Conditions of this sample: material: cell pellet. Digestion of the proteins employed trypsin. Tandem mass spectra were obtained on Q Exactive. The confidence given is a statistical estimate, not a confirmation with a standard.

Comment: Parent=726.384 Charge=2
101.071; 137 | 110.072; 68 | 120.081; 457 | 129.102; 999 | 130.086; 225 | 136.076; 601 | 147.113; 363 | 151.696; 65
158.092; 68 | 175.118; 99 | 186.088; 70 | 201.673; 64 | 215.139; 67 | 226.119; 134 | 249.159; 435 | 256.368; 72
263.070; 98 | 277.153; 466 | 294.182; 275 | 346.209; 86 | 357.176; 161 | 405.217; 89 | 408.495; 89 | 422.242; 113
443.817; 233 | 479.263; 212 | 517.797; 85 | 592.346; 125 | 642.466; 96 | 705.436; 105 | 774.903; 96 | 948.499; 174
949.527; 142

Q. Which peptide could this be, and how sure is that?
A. M[Oxidation]DKINELLGQFK
Conf.: 0.99

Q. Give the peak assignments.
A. immonium Q at 101.071 | immonium F at 120.081 | y(1)-H2O at 129.102 | y(1)-NH3 at 130.086 | y(1) at 147.113 | internal-GQ-CO at 158.092 | internal-GQ at 186.088 | b(2) at 263.070 | y(2)-NH3 at 277.153 | y(2) at 294.182 | internal-INE at 357.176 | y(3)-NH3 at 405.217 | y(3) at 422.242 | y(4) at 479.263 | y(5) at 592.346 | y(6) at 705.436

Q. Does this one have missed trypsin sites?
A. The number of missed sites is 1: after K3.

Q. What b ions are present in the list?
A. b2.

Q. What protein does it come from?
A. (R)-2-hydroxyglutaryl-CoA dehydratase subunit beta (hgdB, A0A0B7GRP3, Treponema phagedenis), residues 1 to 12.

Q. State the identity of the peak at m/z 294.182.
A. m/z: 294.182 | Ion: y(2) | Description: the last 2 residues (FK), charge 1+